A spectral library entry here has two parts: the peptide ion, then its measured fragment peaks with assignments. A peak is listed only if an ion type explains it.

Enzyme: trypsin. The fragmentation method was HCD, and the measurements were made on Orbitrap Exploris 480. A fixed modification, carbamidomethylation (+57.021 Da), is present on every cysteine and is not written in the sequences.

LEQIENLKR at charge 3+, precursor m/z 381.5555
<peaks>
101.071(12.6) "Q immonium"
102.055(43.9) "E immonium"
175.118(46.6) "y1"
215.139(65.6) "a2"
225.124(7.8) "b2-H2O"
240.098(20.4) "int. EQ-H2O"
243.133(28.0) "b2"
258.110(16.9) "int. EQ"
265.674(8.0) "y4^2"
303.214(18.8) "y2"
321.191(14.5) "y5-H2O^2"
330.196(13.2) "y5^2"
353.182(9.3) "b3-H2O"
371.194(7.0) "b3"
375.881(9.0) "precursor-NH3^3"
386.737(30.7) "y6^2"
416.297(17.1) "y3"
441.761(68.1) "y7-H2O^2"
442.255(100.0) "y7-NH3^2"
450.764(9.8) "y7^2"
506.282(48.5) "y8-H2O^2"
513.312(8.8) "y4-NH3"
515.286(12.2) "y8^2"
530.340(38.9) "y4"
641.373(8.7) "y5-H2O"
659.383(83.3) "y5"
755.442(5.3) "y6-NH3"
772.466(41.2) "y6"
</peaks>
Estimated confidence: 99%

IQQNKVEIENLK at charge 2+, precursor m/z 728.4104
<peaks>
101.071(17.2) "Q immonium"
129.102(76.4) "y1-H2O"
130.086(23.5) "y1-NH3"
147.112(64.6) "y1"
225.123(25.2) "b2-NH3"
242.149(100.0) "b2"
243.108(10.5) "int. QN"
257.124(10.5) "int. QQ"
260.196(31.3) "y2"
370.209(25.4) "b3"
374.239(35.0) "y3"
484.250(12.4) "b4"
503.281(27.9) "y4"
590.307(10.9) "b10-NH3^2"
599.328(69.2) "y10-NH3^2"
607.839(41.2) "y10^2"
616.367(31.0) "y5"
662.864(43.3) "y11-H2O^2"
663.358(91.2) "y11-NH3^2"
671.869(52.1) "y11^2"
711.406(50.6) "b6"
745.408(58.8) "y6"
840.457(27.8) "b7"
844.475(78.7) "y7"
953.542(21.7) "b8"
972.573(34.6) "y8"
1069.576(11.2) "y9-NH3"
1082.581(23.0) "b9"
1086.613(64.6) "y9"
1197.641(58.9) "y10-NH3"
1214.671(90.9) "y10"
1309.701(15.6) "b11"
</peaks>
Estimated confidence: 99%

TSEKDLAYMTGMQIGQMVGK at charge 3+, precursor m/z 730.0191
<peaks>
101.071(33.9) "Q immonium"
104.053(73.4) "M immonium"
129.102(63.0) "y1-H2O"
130.086(16.8) "y1-NH3"
136.075(100.0) "Y immonium"
147.113(45.6) "y1"
204.134(60.1) "y2"
303.202(18.9) "y3"
317.127(17.8) "int. GMQ"
619.322(79.2) "y6"
732.407(53.2) "y7"
745.371(38.8) "b7"
843.442(22.8) "y8-NH3"
860.466(30.5) "y8"
908.435(60.9) "b8"
1039.477(20.2) "b9"
1048.522(35.5) "y10"
1149.574(24.5) "y11"
1197.546(21.8) "b11"
</peaks>
Estimated confidence: 99%

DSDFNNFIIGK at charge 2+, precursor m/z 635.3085
<peaks>
120.081(40.6) "F immonium"
129.102(22.2) "y1-H2O"
130.086(7.4) "y1-NH3"
147.113(18.8) "y1"
175.071(38.9) "a2"
185.055(24.3) "b2-H2O"
186.123(11.3) "y2-H2O"
187.108(6.2) "y2-NH3"
199.181(3.4) "int. II-CO"
203.066(20.4) "b2"
204.134(100.0) "y2"
227.174(3.4) "int. II"
229.093(4.3) "int. NN"
235.107(12.2) "int. DF-CO"
262.118(6.7) "int. FN"
263.102(3.5) "int. DF"
300.082(31.2) "b3-H2O"
317.218(46.9) "y3"
318.093(28.4) "b3"
375.202(4.0) "int. NFI"
376.158(13.7) "int. FNN"
430.302(15.6) "y4"
489.245(8.1) "int. NNFI"
523.227(4.1) "int. FNNF"
577.373(9.5) "y5"
676.217(4.9) "b6-NH3"
691.412(17.0) "y6"
693.242(3.1) "b6"
788.430(5.1) "y7-NH3"
805.455(39.2) "y7"
823.287(7.9) "b7-NH3"
840.313(7.9) "b7"
952.525(23.5) "y8"
1067.552(17.6) "y9"
</peaks>
Estimated confidence: 99%